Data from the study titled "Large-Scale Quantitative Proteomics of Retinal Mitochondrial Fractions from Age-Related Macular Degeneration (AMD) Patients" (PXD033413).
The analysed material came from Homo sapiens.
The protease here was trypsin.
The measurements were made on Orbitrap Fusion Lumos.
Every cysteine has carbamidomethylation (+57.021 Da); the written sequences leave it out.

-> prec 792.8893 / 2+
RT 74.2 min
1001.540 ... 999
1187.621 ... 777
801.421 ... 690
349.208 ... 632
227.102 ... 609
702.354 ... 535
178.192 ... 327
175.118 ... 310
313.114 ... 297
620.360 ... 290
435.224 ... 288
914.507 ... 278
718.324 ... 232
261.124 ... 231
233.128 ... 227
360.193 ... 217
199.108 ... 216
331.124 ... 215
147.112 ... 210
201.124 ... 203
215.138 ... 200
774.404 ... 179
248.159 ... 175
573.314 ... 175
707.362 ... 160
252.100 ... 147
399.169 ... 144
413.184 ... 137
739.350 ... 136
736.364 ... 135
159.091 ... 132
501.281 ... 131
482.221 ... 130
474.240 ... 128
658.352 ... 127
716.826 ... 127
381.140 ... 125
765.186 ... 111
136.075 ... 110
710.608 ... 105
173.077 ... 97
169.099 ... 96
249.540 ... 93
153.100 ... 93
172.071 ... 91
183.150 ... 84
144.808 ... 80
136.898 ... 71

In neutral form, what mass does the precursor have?
A neutral mass of 1583.764 Da follows from (m/z − 1.00728) × 2.

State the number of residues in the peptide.
Residues: 14.

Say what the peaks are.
{"175.118": "y1", "360.193": "y3", "474.240": "y4", "573.314": "y5", "702.354": "y6", "801.421": "y7", "914.507": "y8", "1001.540": "y9", "501.281": "y9^2+", "1187.621": "y10", "707.362": "y12^2+", "172.071": "b2", "252.100": "b3-NH3", "381.140": "b4-NH3", "199.108": "int PE-CO", "201.124": "int SL", "227.102": "int PE", "413.184": "int PEW", "159.091": "imm W"}

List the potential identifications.
GNPEWSLVEVNGQR
Reliability: secure, 99%
Close rivals: none found